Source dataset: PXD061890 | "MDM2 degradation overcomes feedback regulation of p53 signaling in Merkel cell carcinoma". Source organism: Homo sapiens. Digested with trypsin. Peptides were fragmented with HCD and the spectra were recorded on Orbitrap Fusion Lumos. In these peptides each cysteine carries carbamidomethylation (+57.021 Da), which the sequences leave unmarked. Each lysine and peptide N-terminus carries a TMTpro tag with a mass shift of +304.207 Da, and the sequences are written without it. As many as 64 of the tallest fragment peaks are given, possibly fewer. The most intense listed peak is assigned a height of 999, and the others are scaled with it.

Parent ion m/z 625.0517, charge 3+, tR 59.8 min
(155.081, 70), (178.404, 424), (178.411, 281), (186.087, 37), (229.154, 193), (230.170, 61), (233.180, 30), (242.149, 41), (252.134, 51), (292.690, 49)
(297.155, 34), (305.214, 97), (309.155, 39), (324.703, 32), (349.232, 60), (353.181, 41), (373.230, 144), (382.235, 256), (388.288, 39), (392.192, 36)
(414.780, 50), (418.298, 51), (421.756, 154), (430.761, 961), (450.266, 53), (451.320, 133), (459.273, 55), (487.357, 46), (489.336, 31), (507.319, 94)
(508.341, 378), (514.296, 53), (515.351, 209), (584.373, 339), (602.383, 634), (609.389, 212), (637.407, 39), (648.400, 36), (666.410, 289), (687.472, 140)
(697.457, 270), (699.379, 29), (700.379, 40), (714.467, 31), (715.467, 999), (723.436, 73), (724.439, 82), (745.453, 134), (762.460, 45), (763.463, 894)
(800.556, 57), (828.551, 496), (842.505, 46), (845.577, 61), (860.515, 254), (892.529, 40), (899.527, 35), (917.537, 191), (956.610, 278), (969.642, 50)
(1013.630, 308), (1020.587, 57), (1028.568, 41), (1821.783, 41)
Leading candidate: PLSLIQGPPGTGK (prob. 95%)
Monoisotopic mass: 1872.1330 Da
Precursor mass error: +0.2 ppm
Intensity explained: 81%
Bond coverage: 11 of 12
Source protein: Regulator of nonsense transcripts 1 (UPF1, Q92900)
Residues: 497-509
Protein's organism: Homo sapiens
Measured neutral mass: 1872.133 Da
Order taken from the database: P1-L2
Assigned peaks:
mz,ion
155.081,int(GP)
186.087,int(QG)
242.149,int(IQ)
252.134,int(GPP)
305.214,tag ion
309.155,int(GPPG)
324.703,y4-H2O++
353.181,int(PPGT)
373.230,y5-H2O++
382.235,y5++
421.756,y6-H2O++
430.761,y6++
450.266,y7-H2O++
451.320,y1
459.273,y7++
487.357,a2
508.341,y2
514.296,y8-H2O++
515.351,b2
584.373,b3-H2O
602.383,b3
609.389,y3
648.400,y4-H2O
666.410,y4
687.472,a4
697.457,b4-H2O
715.467,b4
745.453,y5-H2O
763.463,y5
800.556,a5
828.551,b5
842.505,y6-H2O
860.515,y6
899.527,y7-H2O
917.537,y7
956.610,b6
1013.630,b7
1028.568,y8-NH3